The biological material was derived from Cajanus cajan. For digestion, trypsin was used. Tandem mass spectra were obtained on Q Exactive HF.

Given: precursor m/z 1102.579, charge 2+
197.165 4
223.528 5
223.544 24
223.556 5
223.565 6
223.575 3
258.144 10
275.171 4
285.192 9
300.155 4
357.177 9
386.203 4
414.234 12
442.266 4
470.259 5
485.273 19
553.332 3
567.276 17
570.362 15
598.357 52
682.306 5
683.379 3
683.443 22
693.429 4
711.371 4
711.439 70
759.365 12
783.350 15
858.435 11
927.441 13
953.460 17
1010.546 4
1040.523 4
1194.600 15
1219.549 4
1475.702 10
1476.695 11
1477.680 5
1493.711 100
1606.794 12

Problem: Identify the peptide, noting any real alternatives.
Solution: KGVEALIPSDLQGLTDYEQK (0.99)

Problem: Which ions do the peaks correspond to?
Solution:
| m/z | ion |
|---|---|
| 258.144 | y2-17 |
| 275.171 | y2 |
| 285.192 | b3 |
| 300.155 | internal-VEA |
| 357.177 | internal-DLQ |
| 386.203 | y3-18 |
| 414.234 | b4 |
| 485.273 | b5 |
| 567.276 | y4 |
| 570.362 | a6 |
| 598.357 | b6 |
| 682.306 | y5 |
| 683.443 | a7 |
| 693.429 | b7-18 |
| 711.439 | b7 |
| 783.350 | y6 |
| 953.460 | y8 |
| 1010.546 | b10 |
| 1194.600 | y10 |
| 1475.702 | y13-18 |
| 1476.695 | y13-17 |
| 1493.711 | y13 |
| 1606.794 | y14 |

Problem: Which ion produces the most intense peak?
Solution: m/z 1493.711: y13, the last 13 residues (PSDLQGLTDYEQK), charge 1+.

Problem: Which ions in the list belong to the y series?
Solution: y2, y4, y5, y6, y8, y10, y13 and y14.